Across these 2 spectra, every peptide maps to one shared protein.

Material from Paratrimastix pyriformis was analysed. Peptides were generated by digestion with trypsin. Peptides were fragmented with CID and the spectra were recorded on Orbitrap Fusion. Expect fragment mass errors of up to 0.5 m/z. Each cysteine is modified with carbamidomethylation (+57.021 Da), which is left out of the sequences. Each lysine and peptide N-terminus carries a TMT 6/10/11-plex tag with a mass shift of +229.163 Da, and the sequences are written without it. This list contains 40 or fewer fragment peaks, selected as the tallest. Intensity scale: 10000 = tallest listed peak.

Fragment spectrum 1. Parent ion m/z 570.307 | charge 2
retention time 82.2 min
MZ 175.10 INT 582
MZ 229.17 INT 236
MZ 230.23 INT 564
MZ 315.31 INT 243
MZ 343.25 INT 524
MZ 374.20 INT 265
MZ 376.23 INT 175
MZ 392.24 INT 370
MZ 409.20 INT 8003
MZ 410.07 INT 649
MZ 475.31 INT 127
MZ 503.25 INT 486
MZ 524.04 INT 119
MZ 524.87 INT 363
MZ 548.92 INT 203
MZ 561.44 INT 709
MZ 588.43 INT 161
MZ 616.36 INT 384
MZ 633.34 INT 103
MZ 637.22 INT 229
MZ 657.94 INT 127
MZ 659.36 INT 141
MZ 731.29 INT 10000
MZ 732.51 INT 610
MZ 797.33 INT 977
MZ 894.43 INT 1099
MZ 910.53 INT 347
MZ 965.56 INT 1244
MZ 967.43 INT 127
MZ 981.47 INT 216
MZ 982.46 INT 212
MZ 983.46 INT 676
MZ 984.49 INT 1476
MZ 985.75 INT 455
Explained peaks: 175.10 y1, 409.20 y3, 637.22 y5, 797.33 y6, 343.25 b1, 503.25 b2, 616.36 b3, 731.29 b4, 894.43 b5, 965.56 b6, 229.17 y2-NH3, 392.24 y3-NH3, 315.31 a1, 475.31 a2, 588.43 a3, 561.44 parent-H2O 2+, 410.07 y3 M+1
First choice: LCLDYAR
Conf.: 99%
Next best: none

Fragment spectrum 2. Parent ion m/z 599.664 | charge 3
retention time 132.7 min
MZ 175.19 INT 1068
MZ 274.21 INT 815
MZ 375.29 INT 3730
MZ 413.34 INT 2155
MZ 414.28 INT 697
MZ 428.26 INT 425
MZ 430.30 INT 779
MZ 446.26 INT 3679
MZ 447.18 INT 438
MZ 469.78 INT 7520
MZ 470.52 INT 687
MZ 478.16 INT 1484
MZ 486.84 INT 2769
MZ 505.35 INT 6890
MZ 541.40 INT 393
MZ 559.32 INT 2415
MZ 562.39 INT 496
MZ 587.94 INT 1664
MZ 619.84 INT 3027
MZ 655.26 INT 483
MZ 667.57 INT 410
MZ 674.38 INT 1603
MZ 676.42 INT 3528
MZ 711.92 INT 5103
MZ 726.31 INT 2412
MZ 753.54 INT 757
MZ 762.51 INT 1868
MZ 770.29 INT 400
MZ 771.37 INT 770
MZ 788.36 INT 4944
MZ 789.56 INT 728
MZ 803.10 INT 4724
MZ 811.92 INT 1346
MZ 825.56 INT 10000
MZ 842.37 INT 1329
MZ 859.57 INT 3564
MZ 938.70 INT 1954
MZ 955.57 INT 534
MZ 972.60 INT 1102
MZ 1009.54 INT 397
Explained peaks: 175.19 y1, 274.21 y2, 375.29 y3, 446.26 y4, 559.32 y5, 674.38 y6, 788.36 y7, 859.57 y8, 430.30 y8 2+, 972.60 y9, 486.84 y9 2+, 655.26 b3, 726.31 b4, 825.56 b5, 413.34 b5 2+, 938.70 b6, 1009.54 b7, 505.35 b7 2+, 562.39 b8 2+, 619.84 b9 2+, 676.42 b10 2+, 711.92 b11 2+, 762.51 b12 2+, 811.92 b13 2+, 428.26 y4-H2O, 541.40 y5-H2O, 771.37 y7-NH3, 955.57 y9-NH3, 667.57 b10-H2O 2+, 753.54 b12-H2O 2+, 803.10 b13-H2O 2+, 478.16 y9-H2O 2+ or y9-NH3 2+, 447.18 y4 M+1
First choice: FYDAVLANDLATVR
Conf.: 99%
Next best: none

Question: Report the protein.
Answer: Ankyrin repeat protein (PAPYR_10338, A0ABQ8U654).